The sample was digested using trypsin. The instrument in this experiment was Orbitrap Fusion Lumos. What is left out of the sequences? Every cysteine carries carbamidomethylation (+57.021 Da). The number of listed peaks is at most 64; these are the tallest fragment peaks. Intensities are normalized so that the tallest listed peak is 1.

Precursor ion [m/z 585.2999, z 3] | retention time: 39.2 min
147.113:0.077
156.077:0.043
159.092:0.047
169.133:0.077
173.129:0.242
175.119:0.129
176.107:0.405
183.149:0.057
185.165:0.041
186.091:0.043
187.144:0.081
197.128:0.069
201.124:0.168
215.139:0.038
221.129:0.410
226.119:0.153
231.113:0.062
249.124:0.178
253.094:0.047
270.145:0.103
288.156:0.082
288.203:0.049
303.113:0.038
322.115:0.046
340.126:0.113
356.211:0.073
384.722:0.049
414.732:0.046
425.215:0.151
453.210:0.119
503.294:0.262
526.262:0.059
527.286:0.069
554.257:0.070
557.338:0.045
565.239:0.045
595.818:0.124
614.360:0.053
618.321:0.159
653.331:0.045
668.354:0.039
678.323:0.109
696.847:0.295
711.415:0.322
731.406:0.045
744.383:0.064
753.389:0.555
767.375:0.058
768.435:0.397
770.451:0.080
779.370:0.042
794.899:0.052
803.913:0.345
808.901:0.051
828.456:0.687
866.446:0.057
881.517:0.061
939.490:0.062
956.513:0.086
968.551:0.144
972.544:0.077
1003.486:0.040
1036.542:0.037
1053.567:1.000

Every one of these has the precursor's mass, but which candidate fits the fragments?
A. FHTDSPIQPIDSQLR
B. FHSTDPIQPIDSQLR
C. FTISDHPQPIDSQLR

The answer is FTISDHPQPIDSQLR, option C. Totals of matched b and y ions: 9 for A, 9 for B and 16 for C.

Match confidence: 0.99
Explained peaks: y1 175.12, y2 288.20, y4 503.29, y5 618.32, y6 731.41, y7 828.46, y7²⁺ 414.73, y8 956.51, y9 1053.57, y9²⁺ 527.29, y10²⁺ 595.82, y11²⁺ 653.33, y12²⁺ 696.85, y13²⁺ 753.39, y14²⁺ 803.91, b2 249.12, y8-NH3 939.49, y9-NH3 1036.54, y13-H2O²⁺ 744.38, b2-H2O 231.11, a2 221.13, IS-CO internal 173.13, TI-CO internal 187.14, TI-H2O internal 197.13, IS internal 201.12, TI internal 215.14, PQ internal 226.12, DH internal 253.09, SDH-H2O internal 322.12, SDH internal 340.13, ISDH internal 453.21